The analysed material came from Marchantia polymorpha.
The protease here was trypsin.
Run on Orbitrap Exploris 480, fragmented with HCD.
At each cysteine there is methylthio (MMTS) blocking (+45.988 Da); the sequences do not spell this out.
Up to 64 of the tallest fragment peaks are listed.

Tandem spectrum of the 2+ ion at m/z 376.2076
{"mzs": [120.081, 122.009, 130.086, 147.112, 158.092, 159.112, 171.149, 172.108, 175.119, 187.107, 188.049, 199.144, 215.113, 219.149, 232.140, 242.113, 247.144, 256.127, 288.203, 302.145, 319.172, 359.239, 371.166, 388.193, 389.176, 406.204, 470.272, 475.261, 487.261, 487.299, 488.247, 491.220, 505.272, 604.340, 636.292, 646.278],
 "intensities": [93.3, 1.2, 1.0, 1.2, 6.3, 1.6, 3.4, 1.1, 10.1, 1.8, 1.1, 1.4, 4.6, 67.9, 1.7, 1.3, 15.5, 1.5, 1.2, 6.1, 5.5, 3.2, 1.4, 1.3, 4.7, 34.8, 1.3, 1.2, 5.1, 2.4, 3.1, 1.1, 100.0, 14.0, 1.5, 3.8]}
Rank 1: FVVSSGR
Posterior probability: 99%
PTMs: none
Precursor error: -2.4 ppm
Explained intensity: 94%
Backbone bonds with an ion: 6 of 6
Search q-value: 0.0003
Residues the ladder does not order: none
Interpreted peaks: 505.272 -> y5, 120.081 -> Imm-F, 219.149 -> a2, 406.204 -> y4, 247.144 -> b2, 604.340 -> y6, 175.119 -> y1, 158.092 -> y1-NH3, 302.145 -> y3-NH3, 319.172 -> y3, 487.261 -> y5-H2O, 389.176 -> y4-NH3, 215.113 -> y2-NH3, 171.149 -> int(VV-CO), 488.247 -> y5-NH3, 187.107 -> int(VS), 232.140 -> y2, 159.112 -> int(VS-CO), 199.144 -> int(VV), 388.193 -> y4-H2O